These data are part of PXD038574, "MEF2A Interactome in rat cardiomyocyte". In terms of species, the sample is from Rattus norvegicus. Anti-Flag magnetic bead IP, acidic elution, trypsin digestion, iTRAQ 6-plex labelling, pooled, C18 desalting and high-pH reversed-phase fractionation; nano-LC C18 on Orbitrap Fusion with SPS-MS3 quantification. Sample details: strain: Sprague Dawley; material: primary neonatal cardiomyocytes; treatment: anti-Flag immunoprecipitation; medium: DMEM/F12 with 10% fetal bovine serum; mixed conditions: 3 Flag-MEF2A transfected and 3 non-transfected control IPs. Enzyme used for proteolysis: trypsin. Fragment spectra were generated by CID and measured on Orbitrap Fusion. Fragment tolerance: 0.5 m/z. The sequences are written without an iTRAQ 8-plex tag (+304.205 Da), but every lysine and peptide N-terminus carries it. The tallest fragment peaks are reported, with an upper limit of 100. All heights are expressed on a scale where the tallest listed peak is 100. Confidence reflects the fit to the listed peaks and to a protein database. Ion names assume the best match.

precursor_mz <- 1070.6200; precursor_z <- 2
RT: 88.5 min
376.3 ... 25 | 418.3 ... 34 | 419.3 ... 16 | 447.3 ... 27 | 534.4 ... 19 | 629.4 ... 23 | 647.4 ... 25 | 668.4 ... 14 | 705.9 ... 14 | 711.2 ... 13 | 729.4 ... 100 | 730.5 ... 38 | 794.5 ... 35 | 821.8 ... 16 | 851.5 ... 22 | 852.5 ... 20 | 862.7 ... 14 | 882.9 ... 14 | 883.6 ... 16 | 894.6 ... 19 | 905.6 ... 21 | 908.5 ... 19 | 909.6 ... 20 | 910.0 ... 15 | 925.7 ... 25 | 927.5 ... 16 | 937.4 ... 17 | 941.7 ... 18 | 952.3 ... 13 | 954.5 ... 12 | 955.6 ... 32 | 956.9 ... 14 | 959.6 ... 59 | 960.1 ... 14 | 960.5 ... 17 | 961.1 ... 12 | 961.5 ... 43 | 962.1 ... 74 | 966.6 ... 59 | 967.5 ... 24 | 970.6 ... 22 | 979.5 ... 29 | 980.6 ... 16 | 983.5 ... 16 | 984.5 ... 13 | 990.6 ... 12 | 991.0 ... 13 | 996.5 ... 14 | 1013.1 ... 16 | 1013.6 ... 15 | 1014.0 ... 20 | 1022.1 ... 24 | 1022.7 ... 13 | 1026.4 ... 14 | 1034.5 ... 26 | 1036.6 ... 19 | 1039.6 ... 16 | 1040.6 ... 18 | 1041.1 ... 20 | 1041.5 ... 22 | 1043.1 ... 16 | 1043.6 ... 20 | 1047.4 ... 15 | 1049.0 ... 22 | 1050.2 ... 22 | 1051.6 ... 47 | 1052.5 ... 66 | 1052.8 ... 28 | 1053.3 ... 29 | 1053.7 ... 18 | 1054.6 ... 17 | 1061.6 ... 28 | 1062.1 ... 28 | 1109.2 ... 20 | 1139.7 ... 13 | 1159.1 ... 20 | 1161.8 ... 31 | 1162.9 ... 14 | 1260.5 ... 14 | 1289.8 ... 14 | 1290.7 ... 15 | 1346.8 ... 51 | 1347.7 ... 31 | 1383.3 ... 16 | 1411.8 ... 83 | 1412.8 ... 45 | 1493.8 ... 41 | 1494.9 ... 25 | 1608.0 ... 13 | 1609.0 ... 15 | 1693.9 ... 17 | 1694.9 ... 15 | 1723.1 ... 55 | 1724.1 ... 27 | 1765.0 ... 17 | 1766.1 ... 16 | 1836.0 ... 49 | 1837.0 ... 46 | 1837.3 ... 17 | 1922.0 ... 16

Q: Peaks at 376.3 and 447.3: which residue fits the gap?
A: Here the gap is 71.0, a match for alanine (A) with its residue mass of 71.0.

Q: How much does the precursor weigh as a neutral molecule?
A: Subtract 1.00728 from the m/z and multiply the result by 2: 2139.225 Da.

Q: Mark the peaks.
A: 418.3 -> y4, 729.4 -> y7 +PVD, 1161.8 -> y8 +K, 1289.8 -> y10 +GA, 1346.8 -> y11 +G, 1493.8 -> y12 +F, 1693.9 -> y14 +SI, 1765.0 -> y15 +A, 376.3 -> b1 +A, 447.3 -> b2 +A, 534.4 -> b3 +S, 647.4 -> b4 +I, 794.5 -> b5 +F, 851.5 -> b6 +G, 908.5 -> b7 +G, 979.5 -> b8 +A, 1411.8 -> b9 +K, 1608.0 -> b11 +PV, 1723.1 -> b12 +D, 629.4 -> b4-H2O, 961.5 -> b8-H2O, 1061.6 -> precursor-H2O 2+, 730.5 -> y7 13C, 980.6 -> b8 13C, 1162.9 -> y8 13C, 1347.7 -> y11 13C, 1412.8 -> b9 13C, 1494.9 -> y12 13C, 1609.0 -> b11 13C, 1694.9 -> y14 13C, 1724.1 -> b12 13C, 1766.1 -> y15 13C

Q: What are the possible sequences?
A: AASIFGGAKPVDTAAR
Assignment confidence: high, 99%

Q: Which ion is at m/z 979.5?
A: mz=979.5; ion=b8; description=the first 8 residues (AASIFGGA), charge 1+

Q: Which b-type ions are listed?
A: b1, b2, b3, b4, b5, b6, b7, b8, b9, b11 and b12.